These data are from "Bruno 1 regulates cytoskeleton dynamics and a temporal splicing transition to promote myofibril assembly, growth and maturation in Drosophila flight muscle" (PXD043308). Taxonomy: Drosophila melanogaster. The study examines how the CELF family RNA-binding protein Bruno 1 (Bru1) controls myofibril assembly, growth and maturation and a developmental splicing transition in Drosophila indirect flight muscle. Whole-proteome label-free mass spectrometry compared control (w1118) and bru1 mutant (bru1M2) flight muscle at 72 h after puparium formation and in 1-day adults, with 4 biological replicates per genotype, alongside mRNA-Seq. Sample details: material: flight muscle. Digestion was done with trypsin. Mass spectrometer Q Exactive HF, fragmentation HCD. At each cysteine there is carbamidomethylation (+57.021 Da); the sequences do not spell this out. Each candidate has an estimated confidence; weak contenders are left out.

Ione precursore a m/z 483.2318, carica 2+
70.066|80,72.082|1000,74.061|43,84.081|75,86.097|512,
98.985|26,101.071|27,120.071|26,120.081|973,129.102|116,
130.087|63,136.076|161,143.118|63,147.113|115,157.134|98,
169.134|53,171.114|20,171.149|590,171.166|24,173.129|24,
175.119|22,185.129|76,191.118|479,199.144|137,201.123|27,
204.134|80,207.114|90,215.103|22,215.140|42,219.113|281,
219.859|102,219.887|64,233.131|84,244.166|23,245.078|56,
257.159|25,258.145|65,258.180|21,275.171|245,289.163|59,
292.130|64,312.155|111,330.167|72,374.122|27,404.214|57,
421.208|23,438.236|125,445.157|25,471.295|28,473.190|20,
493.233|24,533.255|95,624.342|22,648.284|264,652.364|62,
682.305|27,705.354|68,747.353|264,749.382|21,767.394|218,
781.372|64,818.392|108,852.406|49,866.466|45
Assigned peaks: 147.11 y1, 204.13 y2, 275.17 y3, 404.21 y4, 533.26 y5, 648.28 y6, 747.35 y7, 818.39 y8, 219.11 b2, 129.10 y1-H2O, 130.09 y1-NH3, 257.16 y3-H2O, 258.15 y3-NH3, 191.12 a2, 143.12 int(AV-CO), 171.11 int(AV), 215.10 int(VD), 245.08 int(DE), 374.12 int(DEE), 445.16 int(DEEA), 473.19 int(VDEE), 72.08 immonium V, 84.08 immonium K-NH3, 120.08 immonium F
Assignment: FAVDEEAGK (prob. 0.99)
PTMs: none
Calculated mass: 964.4502 Da
Backbone bonds with an ion: 8 of 8
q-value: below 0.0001
Protein: Glycogen [starch] synthase (Glys, Q9VFC8)
Species: Drosophila melanogaster
Neutral mass: 964.449 Da
Residues the ladder does not order: none
Probably mixed in: VVDTLYQK [z=2] - 199.14 b2, 438.24 y3, 652.36 y5, 767.39 y6, 866.47 y7